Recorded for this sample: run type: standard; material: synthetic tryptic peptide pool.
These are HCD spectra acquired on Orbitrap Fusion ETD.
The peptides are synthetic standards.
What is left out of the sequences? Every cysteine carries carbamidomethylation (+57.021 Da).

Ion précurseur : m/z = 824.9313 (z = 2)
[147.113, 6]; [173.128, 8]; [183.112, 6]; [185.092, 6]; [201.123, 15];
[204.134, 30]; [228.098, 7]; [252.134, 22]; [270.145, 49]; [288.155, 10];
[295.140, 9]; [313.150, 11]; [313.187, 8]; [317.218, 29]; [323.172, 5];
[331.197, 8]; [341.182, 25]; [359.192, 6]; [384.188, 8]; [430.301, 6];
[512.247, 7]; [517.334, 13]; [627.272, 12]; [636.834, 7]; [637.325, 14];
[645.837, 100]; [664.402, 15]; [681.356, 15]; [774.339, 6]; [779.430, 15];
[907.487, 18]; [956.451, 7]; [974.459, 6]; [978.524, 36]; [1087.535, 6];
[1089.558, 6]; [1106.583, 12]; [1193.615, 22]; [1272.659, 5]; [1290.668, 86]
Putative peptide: LSSAPSQAQDFSILGK (99%)
Mods: none
Calculated mass: 1647.8468 Da
Mass error: +0.8 ppm
Matched intensity: 90%
Cleavages seen: 14 of 15
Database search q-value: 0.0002
Neutral mass: 1647.848 Da
Fragment matches: 147.113 = y1; 173.128 = a2; 183.112 = b2-H2O; 185.092 = int(PS); 201.123 = b2; 204.134 = y2; 270.145 = b3-H2O; 288.155 = b3; 295.140 = int(PSQ-H2O); 313.150 = int(PSQ); 317.218 = y3; 331.197 = a4; 341.182 = b4-H2O; 359.192 = b4; 384.188 = int(APSQ); 430.301 = y4; 512.247 = int(PSQAQ); 517.334 = y5; 627.272 = int(PSQAQD); 636.834 = y12-H2O²⁺; 637.325 = y12-NH3²⁺; 645.837 = y12²⁺; 664.402 = y6; 681.356 = y13²⁺; 779.430 = y7; 907.487 = y8; 978.524 = y9; 1089.558 = y10-NH3; 1106.583 = y10; 1193.615 = y11; 1272.659 = y12-H2O; 1290.668 = y12